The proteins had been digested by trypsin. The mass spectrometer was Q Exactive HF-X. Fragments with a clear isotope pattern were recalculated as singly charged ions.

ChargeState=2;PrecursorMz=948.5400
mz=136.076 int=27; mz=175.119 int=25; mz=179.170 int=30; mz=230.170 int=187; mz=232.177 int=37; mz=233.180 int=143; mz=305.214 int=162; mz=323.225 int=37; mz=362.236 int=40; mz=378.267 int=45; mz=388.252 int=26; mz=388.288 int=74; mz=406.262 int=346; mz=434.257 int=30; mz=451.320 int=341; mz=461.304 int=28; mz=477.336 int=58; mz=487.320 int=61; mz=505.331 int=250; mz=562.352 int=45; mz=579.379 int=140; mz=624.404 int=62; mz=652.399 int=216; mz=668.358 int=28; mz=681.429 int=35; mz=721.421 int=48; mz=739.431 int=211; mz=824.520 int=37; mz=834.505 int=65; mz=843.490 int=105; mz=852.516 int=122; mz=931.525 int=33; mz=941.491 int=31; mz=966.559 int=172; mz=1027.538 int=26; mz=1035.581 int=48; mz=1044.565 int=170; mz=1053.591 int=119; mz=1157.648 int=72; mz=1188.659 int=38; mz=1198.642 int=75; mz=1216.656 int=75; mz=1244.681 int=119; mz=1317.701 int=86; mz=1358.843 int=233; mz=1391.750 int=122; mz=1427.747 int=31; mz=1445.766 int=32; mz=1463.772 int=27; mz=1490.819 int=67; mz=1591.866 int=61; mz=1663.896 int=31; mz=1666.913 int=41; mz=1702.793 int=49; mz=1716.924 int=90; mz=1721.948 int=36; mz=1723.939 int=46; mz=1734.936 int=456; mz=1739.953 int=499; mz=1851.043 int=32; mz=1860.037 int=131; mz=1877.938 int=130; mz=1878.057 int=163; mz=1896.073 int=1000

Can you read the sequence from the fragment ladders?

The neutral mass calculated from the precursor m/z 948.5400 and charge 2+ is 1895.065 Da.

Take water plus a proton (19.018) as the start and read the y series from the C-terminus:
y1 451.320: +432.302 = K(+304.21)
y2 579.379: +128.059 = Q
y4 843.490: +264.111 = a gap that may be T + Y (this step gives no order)
y6 1044.565: +201.075 = a gap that may be N + S (this step gives no order)
y7 1157.648: +113.083 = L/I
y8 1244.681: +87.033 = S
y9 1391.750: +147.069 = F
y10 1490.819: +99.069 = V
Taking the last y ion from MH+ leaves 405.25 = T with the terminal +304.21

b-ion ladder, read starting at the N-terminus, from a single proton (1.007):
b1 406.262: +405.255 = T with the terminal +304.21
b2 505.331: +99.069 = V
b3 652.399: +147.068 = F
b4 739.431: +87.032 = S
b5 852.516: +113.085 = L/I
b6 966.559: +114.043 = N
b7 1053.591: +87.032 = S
b8 1216.656: +163.065 = Y
b9 1317.701: +101.045 = T
b10 1445.766: +128.065 = Q
The whole peptide (MH+ - H2O) lies 432.30 above the last b ion, matching K(+304.21)

The matched sequence, [TMTpro]-TVFSLNSYTQK[TMTpro], has a theoretical mass of 1895.065 Da. The steps do not tell L from I, so the letters chosen there are not shown by the ladders.

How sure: confident
Peak annotations:
136.076 immonium Y
305.214 cleaved tag
378.267 a1
406.262 b1
451.320 y1
477.336 a2
487.320 b2-18
505.331 b2
562.352 y2-17
579.379 y2
624.404 a3
652.399 b3
721.421 b4-18
739.431 b4
824.520 a5
834.505 b5-18
843.490 y4
852.516 b5
966.559 b6
1027.538 y6-17
1035.581 b7-18
1044.565 y6
1053.591 b7
1157.648 y7
1188.659 a8
1198.642 b8-18
1216.656 b8
1244.681 y8
1317.701 b9
1391.750 y9
1427.747 b10-18
1445.766 b10
1490.819 y10
1896.073 precursor